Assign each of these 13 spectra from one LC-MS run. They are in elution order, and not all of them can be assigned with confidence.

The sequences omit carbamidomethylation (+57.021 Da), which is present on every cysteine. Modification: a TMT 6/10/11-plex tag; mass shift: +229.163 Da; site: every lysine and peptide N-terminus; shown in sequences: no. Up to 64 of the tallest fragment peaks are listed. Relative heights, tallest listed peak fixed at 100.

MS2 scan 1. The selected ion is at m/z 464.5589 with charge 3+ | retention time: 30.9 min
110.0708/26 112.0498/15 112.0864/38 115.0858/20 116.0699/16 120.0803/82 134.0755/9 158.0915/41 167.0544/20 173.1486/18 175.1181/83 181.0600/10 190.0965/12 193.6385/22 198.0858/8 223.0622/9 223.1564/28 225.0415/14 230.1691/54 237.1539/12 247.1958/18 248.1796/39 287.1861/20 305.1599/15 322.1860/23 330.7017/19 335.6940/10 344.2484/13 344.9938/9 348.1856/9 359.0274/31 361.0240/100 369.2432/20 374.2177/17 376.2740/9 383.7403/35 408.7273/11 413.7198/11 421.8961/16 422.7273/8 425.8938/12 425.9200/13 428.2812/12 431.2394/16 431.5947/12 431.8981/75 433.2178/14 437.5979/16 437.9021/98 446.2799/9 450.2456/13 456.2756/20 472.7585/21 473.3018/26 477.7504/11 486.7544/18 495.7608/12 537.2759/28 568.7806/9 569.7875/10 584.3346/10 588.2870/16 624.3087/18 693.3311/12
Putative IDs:
1. RSQS[Phospho]SSQFR | confident
Theoretical neutral mass: 1390.6557 Da; Explained intensity: 42%; Bonds covered: 7 of 8; Measured neutral mass: 1390.655 Da
Explained peaks:
175.1181 → y1
322.1860 → y2
450.2456 → y3
537.2759 → y4
624.3087 → y5
193.6385 → b1++
473.3018 → b2
237.1539 → b2++
158.0915 → y1-NH3
305.1599 → y2-NH3
433.2178 → y3-NH3
693.3311 → y6-H3PO4
456.2756 → b2-NH3
584.3346 → b3-NH3
335.6940 → b4-H3PO4++
422.7273 → b6-H3PO4++
486.7544 → b7-H3PO4++
431.8981 → p-H3PO4+++
112.0864 → imm(R-NH3)
120.0803 → imm(F)
230.1691 → tag ion

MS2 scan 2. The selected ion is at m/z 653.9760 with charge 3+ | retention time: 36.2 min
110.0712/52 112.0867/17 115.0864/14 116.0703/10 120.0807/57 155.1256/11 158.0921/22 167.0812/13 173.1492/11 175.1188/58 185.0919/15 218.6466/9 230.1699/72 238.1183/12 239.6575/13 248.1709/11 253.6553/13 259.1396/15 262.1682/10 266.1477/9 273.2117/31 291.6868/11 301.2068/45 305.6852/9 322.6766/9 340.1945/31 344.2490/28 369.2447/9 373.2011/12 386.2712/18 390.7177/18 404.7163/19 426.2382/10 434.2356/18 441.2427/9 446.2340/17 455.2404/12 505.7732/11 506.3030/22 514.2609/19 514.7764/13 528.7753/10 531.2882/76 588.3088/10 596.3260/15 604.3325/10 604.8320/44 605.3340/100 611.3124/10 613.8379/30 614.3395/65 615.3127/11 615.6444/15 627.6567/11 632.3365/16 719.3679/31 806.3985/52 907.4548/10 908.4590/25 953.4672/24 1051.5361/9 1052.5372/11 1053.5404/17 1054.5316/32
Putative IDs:
1. RHSS[Phospho]ETFSSTPSATR | probable
Theoretical neutral mass: 1958.9050 Da; Explained intensity: 50%; Bonds covered: 10 of 14; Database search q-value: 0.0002; Measured neutral mass: 1958.906 Da
Explained peaks:
175.1188 → y1
434.2356 → y4
531.2882 → y5
266.1477 → y5++
632.3365 → y6
719.3679 → y7
806.3985 → y8
953.4672 → y9
386.2712 → b1
262.1682 → b2++
305.6852 → b3++
158.0921 → y1-NH3
259.1396 → y2-NH3
514.2609 → y5-NH3
615.3127 → y6-NH3
506.3030 → b2-NH3
253.6553 → b2-NH3++
340.1945 → b4-H3PO4++
404.7163 → b5-H3PO4++
455.2404 → b6-H3PO4++
528.7753 → b7-H3PO4++
167.0812 → internal PS-H2O
185.0919 → internal PS
110.0712 → imm(H)
112.0867 → imm(R-NH3)
120.0807 → imm(F)
230.1699 → tag ion

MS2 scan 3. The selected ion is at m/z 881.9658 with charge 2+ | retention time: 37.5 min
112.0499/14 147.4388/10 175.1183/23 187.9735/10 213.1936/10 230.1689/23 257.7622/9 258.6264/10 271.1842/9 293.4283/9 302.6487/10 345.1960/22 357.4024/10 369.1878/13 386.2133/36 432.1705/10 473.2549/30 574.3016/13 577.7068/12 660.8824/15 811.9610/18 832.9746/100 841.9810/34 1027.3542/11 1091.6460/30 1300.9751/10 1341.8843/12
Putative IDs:
1. DQTPAPKT[Phospho]PNR | confident
Theoretical neutral mass: 1761.9180 Da; Explained intensity: 59%; Bonds covered: 5 of 10; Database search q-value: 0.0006; Measured neutral mass: 1761.917 Da
Explained peaks:
175.1183 → y1
386.2133 → y3
345.1960 → b1
473.2549 → b2
574.3016 → b3
369.1878 → y3-NH3
1091.6460 → y8-H3PO4
660.8824 → y10-H3PO4++
832.9746 → p-H3PO4++
230.1689 → tag ion

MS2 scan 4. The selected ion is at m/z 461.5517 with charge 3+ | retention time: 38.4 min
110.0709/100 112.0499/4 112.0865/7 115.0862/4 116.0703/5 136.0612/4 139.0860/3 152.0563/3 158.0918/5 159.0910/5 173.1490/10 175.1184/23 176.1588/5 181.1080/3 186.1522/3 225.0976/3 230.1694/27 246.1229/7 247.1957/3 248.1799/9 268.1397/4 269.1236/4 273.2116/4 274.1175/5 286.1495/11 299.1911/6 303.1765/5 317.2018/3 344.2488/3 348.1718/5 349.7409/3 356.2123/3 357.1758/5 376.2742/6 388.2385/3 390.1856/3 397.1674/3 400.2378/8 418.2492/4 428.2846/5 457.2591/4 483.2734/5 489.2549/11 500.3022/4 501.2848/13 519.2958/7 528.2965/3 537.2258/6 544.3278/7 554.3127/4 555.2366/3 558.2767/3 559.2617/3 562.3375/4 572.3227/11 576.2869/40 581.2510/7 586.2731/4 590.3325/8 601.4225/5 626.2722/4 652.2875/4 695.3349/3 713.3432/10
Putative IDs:
1. S[Phospho]TTAHSWQR | unlikely
2. ST[Phospho]TAHSWQR | unlikely
3. STT[Phospho]AHSWQR | unlikely
These differ only in where the modification sits.
Measured neutral mass: 1381.633 Da
Explained peaks for the first candidate:
175.1184 → y1
303.1765 → y2
489.2549 → y3
576.2869 → y4
713.3432 → y5
357.1758 → y5++
397.1674 → b1
158.0918 → y1-NH3
286.1495 → y2-NH3
558.2767 → y4-H2O
559.2617 → y4-NH3
695.3349 → y5-H2O
348.1718 → y5-H2O++
400.2378 → b2-H3PO4
501.2848 → b3-H3PO4
581.2510 → b3-H2O
572.3227 → b4-H3PO4
652.2875 → b4-H2O
225.0976 → internal HS
246.1229 → internal SW-CO
274.1175 → internal SW
110.0709 → imm(H)
112.0865 → imm(R-NH3)
159.0910 → imm(W)
230.1694 → tag ion

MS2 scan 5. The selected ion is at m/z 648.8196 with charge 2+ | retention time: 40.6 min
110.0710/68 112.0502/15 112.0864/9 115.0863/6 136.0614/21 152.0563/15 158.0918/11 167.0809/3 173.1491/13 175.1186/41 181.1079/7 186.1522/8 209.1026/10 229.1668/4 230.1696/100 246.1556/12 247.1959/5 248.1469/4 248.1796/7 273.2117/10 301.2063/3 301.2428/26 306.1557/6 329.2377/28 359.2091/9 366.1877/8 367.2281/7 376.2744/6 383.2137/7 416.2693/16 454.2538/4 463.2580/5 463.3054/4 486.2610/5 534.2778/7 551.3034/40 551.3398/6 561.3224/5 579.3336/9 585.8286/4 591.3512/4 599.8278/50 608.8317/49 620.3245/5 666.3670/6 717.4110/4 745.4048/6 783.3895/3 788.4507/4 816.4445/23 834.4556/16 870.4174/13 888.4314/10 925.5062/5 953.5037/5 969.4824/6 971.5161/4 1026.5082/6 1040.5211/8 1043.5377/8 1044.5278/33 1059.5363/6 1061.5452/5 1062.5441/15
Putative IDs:
1. VSYS[Phospho]PAHAR | confident
Theoretical neutral mass: 1295.6226 Da; Explained intensity: 61%; Bonds covered: 8 of 8; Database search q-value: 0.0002; Measured neutral mass: 1295.625 Da
Explained peaks:
175.1186 → y1
246.1556 → y2
383.2137 → y3
454.2538 → y4
551.3034 → y5
329.2377 → b1
416.2693 → b2
579.3336 → b3
158.0918 → y1-NH3
366.1877 → y3-NH3
534.2778 → y5-NH3
620.3245 → y6-H3PO4
783.3895 → y7-H3PO4
870.4174 → y8-H3PO4
561.3224 → b3-H2O
745.4048 → b5-H3PO4
816.4445 → b6-H3PO4
953.5037 → b7-H3PO4
301.2428 → a1
551.3398 → a3
599.8278 → p-H3PO4++
181.1079 → internal AH-CO
209.1026 → internal AH
306.1557 → internal PAH
110.0710 → imm(H)
112.0864 → imm(R-NH3)
230.1696 → tag ion

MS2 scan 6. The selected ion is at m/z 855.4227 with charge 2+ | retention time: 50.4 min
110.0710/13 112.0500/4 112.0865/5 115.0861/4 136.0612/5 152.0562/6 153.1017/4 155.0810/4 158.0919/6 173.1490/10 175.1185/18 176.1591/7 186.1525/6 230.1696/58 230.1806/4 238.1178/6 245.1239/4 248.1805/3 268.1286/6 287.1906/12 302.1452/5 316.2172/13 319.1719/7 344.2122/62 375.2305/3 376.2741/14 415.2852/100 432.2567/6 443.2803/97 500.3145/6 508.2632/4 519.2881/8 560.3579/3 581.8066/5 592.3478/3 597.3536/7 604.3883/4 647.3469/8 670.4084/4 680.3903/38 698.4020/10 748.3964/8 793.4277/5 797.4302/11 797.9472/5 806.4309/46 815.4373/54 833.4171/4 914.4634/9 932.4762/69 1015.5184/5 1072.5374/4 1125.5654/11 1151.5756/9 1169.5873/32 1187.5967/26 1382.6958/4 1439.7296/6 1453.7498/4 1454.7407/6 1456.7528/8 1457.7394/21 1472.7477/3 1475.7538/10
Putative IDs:
1. GGVPGT[Phospho]PSTQSLGSR | probable
Theoretical neutral mass: 1708.8348 Da; Explained intensity: 67%; Bonds covered: 11 of 14; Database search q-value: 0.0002; Measured neutral mass: 1708.831 Da
Explained peaks:
175.1185 → y1
319.1719 → y3
432.2567 → y4
519.2881 → y5
647.3469 → y6
748.3964 → y7
932.4762 → y9
287.1906 → b1
344.2122 → b2
443.2803 → b3
597.3536 → b5
158.0919 → y1-NH3
245.1239 → y2-NH3
302.1452 → y3-NH3
914.4634 → y9-H2O
1015.5184 → y10-H3PO4
508.2632 → y10-H3PO4++
1072.5374 → y11-H3PO4
1169.5873 → y12-H3PO4
680.3903 → b6-H3PO4
316.2172 → a2
415.2852 → a3
806.4309 → p-H3PO4++
155.0810 → internal PG
112.0865 → imm(R-NH3)
230.1696 → tag ion

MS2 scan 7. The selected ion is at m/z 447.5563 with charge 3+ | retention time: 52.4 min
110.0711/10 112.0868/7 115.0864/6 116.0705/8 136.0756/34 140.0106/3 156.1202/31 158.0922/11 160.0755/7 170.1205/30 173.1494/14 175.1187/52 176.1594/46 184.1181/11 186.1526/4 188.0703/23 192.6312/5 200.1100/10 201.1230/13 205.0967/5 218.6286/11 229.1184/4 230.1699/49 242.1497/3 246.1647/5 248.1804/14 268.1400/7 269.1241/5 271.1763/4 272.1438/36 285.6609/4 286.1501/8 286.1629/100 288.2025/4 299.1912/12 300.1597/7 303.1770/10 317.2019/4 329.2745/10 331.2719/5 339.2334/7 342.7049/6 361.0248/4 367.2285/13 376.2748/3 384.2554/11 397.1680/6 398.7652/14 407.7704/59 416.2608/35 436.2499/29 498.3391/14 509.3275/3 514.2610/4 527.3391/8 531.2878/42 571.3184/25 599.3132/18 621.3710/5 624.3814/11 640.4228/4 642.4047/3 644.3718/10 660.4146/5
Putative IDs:
1. HS[Phospho]YIDLQR | confident
Theoretical neutral mass: 1339.6489 Da; Explained intensity: 38%; Bonds covered: 6 of 7; Measured neutral mass: 1339.647 Da
Explained peaks:
175.1187 → y1
303.1770 → y2
416.2608 → y3
531.2878 → y4
644.3718 → y5
367.2285 → b1
184.1181 → b1++
158.0922 → y1-NH3
286.1501 → y2-NH3
514.2610 → y4-NH3
436.2499 → b2-H3PO4
218.6286 → b2-H3PO4++
599.3132 → b3-H3PO4
300.1597 → b3-H3PO4++
339.2334 → a1
110.0711 → imm(H)
112.0868 → imm(R-NH3)
136.0756 → imm(Y)
230.1699 → tag ion

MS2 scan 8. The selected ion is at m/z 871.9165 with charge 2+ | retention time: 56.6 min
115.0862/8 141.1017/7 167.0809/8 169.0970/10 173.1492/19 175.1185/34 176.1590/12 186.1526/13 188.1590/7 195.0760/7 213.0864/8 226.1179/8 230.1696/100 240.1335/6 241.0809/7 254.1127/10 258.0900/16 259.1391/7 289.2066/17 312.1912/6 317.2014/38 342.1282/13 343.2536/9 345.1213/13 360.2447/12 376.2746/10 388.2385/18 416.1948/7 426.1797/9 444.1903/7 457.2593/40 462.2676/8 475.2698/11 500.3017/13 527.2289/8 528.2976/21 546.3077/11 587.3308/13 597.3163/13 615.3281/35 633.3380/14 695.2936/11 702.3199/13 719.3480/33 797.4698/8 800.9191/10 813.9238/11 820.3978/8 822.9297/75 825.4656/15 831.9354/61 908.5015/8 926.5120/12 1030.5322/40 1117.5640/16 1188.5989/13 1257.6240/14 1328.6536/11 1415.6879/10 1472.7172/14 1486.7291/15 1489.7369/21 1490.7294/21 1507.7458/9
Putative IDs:
1. SAS[Phospho]ASPLTPCSVTR | likely
2. SASAS[Phospho]PLTPCSVTR | unlikely
These differ only in where the modification sits.
Measured neutral mass: 1741.818 Da
Explained peaks for the first candidate:
175.1185 → y1
462.2676 → y4
719.3480 → y6
820.3978 → y7
1030.5322 → y9
1117.5640 → y10
1188.5989 → y11
317.2014 → b1
388.2385 → b2
259.1391 → y2-NH3
702.3199 → y6-NH3
1257.6240 → y12-H3PO4
1328.6536 → y13-H3PO4
457.2593 → b3-H3PO4
528.2976 → b4-H3PO4
615.3281 → b5-H3PO4
695.2936 → b5-H2O
825.4656 → b7-H3PO4
926.5120 → b8-H3PO4
289.2066 → a1
360.2447 → a2
822.9297 → p-H3PO4++
258.0900 → internal PC
312.1912 → internal PLT
345.1213 → internal PCS
444.1903 → internal PCSV
230.1696 → tag ion

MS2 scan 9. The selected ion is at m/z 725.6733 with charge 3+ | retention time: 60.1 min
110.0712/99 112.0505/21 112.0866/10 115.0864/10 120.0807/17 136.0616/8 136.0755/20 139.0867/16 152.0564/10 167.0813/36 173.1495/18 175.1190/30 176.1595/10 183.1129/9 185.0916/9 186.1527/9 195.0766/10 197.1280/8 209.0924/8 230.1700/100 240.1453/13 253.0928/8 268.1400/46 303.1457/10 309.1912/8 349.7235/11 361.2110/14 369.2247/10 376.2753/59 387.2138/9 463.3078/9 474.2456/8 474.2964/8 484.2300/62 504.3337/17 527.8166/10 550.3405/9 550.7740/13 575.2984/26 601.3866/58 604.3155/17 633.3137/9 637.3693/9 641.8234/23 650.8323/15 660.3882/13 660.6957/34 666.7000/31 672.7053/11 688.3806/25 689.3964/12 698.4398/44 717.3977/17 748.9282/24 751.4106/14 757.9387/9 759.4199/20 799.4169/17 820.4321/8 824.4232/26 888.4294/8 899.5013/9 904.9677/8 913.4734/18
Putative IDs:
1. SNSGLATY[Phospho]SPPM[Oxidation]GPVSER | possible
2. SNSGLATYS[Phospho]PPM[Oxidation]GPVSER | unlikely
3. SNSGLAT[Phospho]YSPPM[Oxidation]GPVSER | unlikely
These differ only in where the modification sits.
Measured neutral mass: 2173.998 Da
Explained peaks for the first candidate:
175.1190 → y1
888.4294 → y8
575.2984 → b4
688.3806 → b5
759.4199 → b6
824.4232 → y8-CH4SO
660.3882 → a5
112.0866 → imm(R-NH3)
136.0755 → imm(Y)
230.1700 → tag ion

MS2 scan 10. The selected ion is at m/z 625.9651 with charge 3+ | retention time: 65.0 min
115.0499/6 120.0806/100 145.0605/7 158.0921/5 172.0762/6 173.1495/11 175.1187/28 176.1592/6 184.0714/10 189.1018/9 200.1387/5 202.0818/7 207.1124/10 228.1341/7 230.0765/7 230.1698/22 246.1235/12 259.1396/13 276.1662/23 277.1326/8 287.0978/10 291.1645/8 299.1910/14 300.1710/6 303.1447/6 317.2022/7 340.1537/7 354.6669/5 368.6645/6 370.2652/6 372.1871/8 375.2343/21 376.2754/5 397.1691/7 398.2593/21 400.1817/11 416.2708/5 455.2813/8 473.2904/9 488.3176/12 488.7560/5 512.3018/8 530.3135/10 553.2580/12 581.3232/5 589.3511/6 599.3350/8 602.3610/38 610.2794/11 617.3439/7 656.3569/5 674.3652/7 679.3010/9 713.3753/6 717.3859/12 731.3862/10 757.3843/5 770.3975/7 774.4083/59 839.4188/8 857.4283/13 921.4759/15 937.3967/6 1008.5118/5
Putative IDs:
1. S[Phospho]VGGSGGGSFGDNLVTR | probable
Theoretical neutral mass: 1874.8727 Da; Explained intensity: 72%; Bonds covered: 12 of 16; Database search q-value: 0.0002; Measured neutral mass: 1874.873 Da
Explained peaks:
175.1187 → y1
276.1662 → y2
375.2343 → y3
488.3176 → y4
602.3610 → y5
717.3859 → y6
774.4083 → y7
921.4759 → y8
1008.5118 → y9
397.1691 → b1
553.2580 → b3
610.2794 → b4
158.0921 → y1-NH3
259.1396 → y2-NH3
757.3843 → y7-NH3
398.2593 → b2-H3PO4
455.2813 → b3-H3PO4
512.3018 → b4-H3PO4
599.3350 → b5-H3PO4
679.3010 → b5-H2O
656.3569 → b6-H3PO4
713.3753 → b7-H3PO4
770.3975 → b8-H3PO4
857.4283 → b9-H3PO4
937.3967 → b9-H2O
115.0499 → internal GG
145.0605 → internal GS
184.0714 → internal GGS-H2O
200.1387 → internal NL-CO
202.0818 → internal GGS
228.1341 → internal NL
230.0765 → internal DN
287.0978 → internal GDN
400.1817 → internal GDNL
120.0806 → imm(F)
230.1698 → tag ion

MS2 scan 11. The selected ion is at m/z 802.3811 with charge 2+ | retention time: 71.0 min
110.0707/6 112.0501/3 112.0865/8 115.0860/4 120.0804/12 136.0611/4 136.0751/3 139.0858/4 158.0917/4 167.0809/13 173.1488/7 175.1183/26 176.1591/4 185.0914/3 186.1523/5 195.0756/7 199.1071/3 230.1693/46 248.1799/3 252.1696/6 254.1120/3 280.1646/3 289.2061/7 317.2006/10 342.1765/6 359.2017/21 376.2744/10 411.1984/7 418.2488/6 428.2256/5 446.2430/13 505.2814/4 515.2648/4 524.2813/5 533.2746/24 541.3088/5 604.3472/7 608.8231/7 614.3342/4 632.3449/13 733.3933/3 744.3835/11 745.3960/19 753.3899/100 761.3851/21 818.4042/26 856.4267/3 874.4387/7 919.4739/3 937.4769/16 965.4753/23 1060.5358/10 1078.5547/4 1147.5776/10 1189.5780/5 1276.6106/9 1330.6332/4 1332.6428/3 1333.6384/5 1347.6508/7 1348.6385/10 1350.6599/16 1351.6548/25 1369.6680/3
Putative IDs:
1. SESVEGFLS[Phospho]PSR | confident
Theoretical neutral mass: 1602.7494 Da; Explained intensity: 70%; Bonds covered: 10 of 11; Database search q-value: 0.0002; Measured neutral mass: 1602.748 Da
Explained peaks:
175.1183 → y1
359.2017 → y3
317.2006 → b1
446.2430 → b2
533.2746 → b3
632.3449 → b4
761.3851 → b5
818.4042 → b6
965.4753 → b7
1078.5547 → b8
158.0917 → y1-NH3
342.1765 → y3-NH3
428.2256 → y4-H3PO4
541.3088 → y5-H3PO4
745.3960 → y7-H3PO4
874.4387 → y8-H3PO4
1189.5780 → y11-H3PO4
515.2648 → b3-H2O
614.3342 → b4-H2O
1147.5776 → b9-H3PO4
289.2061 → a1
418.2488 → a2
505.2814 → a3
604.3472 → a4
733.3933 → a5
937.4769 → a7
753.3899 → p-H3PO4++
167.0809 → internal PS-H2O
185.0914 → internal PS
112.0865 → imm(R-NH3)
120.0804 → imm(F)
230.1693 → tag ion

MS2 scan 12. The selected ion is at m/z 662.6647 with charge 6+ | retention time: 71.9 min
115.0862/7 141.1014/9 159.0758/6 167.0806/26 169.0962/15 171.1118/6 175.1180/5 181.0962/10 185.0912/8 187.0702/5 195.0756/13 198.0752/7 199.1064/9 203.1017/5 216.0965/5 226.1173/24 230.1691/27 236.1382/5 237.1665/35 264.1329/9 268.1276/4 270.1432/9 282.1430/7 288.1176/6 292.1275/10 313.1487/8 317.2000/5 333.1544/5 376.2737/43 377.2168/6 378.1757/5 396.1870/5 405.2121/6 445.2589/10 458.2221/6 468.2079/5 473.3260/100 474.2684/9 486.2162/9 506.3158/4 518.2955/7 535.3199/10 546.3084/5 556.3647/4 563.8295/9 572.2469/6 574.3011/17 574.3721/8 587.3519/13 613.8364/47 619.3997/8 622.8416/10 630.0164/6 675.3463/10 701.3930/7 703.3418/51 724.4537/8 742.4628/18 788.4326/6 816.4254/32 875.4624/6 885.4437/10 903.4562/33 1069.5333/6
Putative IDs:
1. SQEELSPS[Phospho]PPLLNPSTPQSTESQPTTGEPATPK | likely
2. SQEELSPSPPLLNPST[Phospho]PQSTESQPTTGEPATPK | unlikely
These differ only in where the modification sits.
Measured neutral mass: 3969.945 Da
Explained peaks for the first candidate:
376.2737 → y1
473.3260 → y2
237.1665 → y2++
574.3721 → y3
742.4628 → y5
317.2000 → b1
445.2589 → b2
574.3011 → b3
703.3418 → b4
816.4254 → b5
903.4562 → b6
556.3647 → y3-H2O
724.4537 → y5-H2O
885.4437 → b6-H2O
1069.5333 → b8-H3PO4
546.3084 → a3
675.3463 → a4
788.4326 → a5
875.4624 → a6
141.1014 → internal PA-CO
159.0758 → internal TG
167.0806 → internal SP-H2O
169.0962 → internal PA
171.1118 → internal TP-CO
181.0962 → internal TP-H2O
185.0912 → internal SP
187.0702 → internal GE
199.1064 → internal TP
203.1017 → internal TT
216.0965 → internal QS
226.1173 → internal PQ
270.1432 → internal PAT
288.1176 → internal TGE
313.1487 → internal PQS
486.2162 → internal PTTGE
535.3199 → internal PPLLN
572.2469 → internal PS[Phospho]PPL
230.1691 → tag ion

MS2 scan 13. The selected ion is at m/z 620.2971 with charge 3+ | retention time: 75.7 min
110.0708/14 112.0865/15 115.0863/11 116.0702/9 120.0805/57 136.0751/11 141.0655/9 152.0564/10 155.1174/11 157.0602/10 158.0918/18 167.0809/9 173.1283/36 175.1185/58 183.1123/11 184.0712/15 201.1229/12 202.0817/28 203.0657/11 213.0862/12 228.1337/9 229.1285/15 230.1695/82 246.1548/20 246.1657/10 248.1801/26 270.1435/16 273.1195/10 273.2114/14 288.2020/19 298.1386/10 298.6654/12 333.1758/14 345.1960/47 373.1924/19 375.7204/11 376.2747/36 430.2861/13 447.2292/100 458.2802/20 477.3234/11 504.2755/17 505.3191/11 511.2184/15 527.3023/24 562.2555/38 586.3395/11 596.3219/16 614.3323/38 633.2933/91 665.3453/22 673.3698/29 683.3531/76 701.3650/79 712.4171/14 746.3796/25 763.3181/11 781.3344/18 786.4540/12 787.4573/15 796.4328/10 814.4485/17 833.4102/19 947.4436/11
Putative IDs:
1. DIS[Phospho]SSLNSLADSNAR | likely
2. DISS[Phospho]SLNSLADSNAR | unlikely
3. DISSS[Phospho]LNSLADSNAR | unlikely
These differ only in where the modification sits.
Measured neutral mass: 1857.869 Da
Explained peaks for the first candidate:
175.1185 → y1
246.1548 → y2
447.2292 → y4
562.2555 → y5
633.2933 → y6
746.3796 → y7
833.4102 → y8
947.4436 → y9
345.1960 → b1
458.2802 → b2
158.0918 → y1-NH3
229.1285 → y2-NH3
273.1195 → y5-NH3++
527.3023 → b3-H3PO4
614.3323 → b4-H3PO4
701.3650 → b5-H3PO4
781.3344 → b5-H2O
814.4485 → b6-H3PO4
430.2861 → a2
173.1283 → internal SL-CO
183.1123 → internal SL-H2O
184.0712 → internal NS-H2O
201.1229 → internal SL
202.0817 → internal NS
203.0657 → internal DS
228.1337 → internal LN
112.0865 → imm(R-NH3)
230.1695 → tag ion

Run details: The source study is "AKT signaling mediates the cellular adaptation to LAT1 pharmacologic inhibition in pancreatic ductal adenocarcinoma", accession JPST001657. This one is from Homo sapiens. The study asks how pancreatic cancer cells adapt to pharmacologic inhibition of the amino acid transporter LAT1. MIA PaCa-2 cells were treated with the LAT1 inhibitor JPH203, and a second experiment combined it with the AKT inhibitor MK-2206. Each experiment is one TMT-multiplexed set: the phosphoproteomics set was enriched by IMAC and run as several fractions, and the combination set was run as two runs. Proteolysis was carried out with trypsin. Recorded on Q Exactive.